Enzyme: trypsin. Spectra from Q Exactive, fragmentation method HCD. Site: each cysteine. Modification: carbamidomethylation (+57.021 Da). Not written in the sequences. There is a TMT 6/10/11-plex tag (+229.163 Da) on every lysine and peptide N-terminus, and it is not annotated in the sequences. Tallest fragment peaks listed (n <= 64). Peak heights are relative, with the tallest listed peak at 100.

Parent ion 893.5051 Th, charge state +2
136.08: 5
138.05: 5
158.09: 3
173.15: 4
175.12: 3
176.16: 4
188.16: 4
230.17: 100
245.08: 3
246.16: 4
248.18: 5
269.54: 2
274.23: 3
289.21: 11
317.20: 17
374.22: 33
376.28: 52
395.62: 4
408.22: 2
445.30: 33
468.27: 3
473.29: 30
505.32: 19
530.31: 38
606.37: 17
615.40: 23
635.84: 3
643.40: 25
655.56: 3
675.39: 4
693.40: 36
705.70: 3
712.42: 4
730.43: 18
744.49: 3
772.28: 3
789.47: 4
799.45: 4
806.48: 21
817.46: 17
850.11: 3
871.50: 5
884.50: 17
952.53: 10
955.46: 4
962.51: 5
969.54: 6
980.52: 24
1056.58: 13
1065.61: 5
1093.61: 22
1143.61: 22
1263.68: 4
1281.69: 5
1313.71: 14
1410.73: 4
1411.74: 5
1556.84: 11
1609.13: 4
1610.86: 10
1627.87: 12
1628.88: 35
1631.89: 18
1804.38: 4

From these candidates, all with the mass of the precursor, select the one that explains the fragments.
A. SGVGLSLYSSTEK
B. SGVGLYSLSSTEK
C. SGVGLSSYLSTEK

C
b and y ions matched: 16 for A, 14 for B and 20 for C.

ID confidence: secure, 99%
Fragment annotation:
* 136.08 = imm Y
* 230.17 = intact tag
* 289.21 = a1
* 317.20 = b1
* 374.22 = b2
* 376.28 = y1
* 445.30 = a3
* 473.29 = b3
* 505.32 = y2
* 530.31 = b4
* 606.37 = y3
* 615.40 = a5
* 643.40 = b5
* 675.39 = y4-H2O
* 693.40 = y4
* 712.42 = b6-H2O
* 730.43 = b6
* 789.47 = a7
* 799.45 = b7-H2O
* 806.48 = y5
* 817.46 = b7
* 884.50 = p-H2O²⁺
* 952.53 = a8
* 962.51 = b8-H2O
* 969.54 = y6
* 980.52 = b8
* 1056.58 = y7
* 1065.61 = a9
* 1093.61 = b9
* 1143.61 = y8
* 1263.68 = b11-H2O
* 1281.69 = b11
* 1313.71 = y10
* 1410.73 = b12
* 1411.74 = b12 13C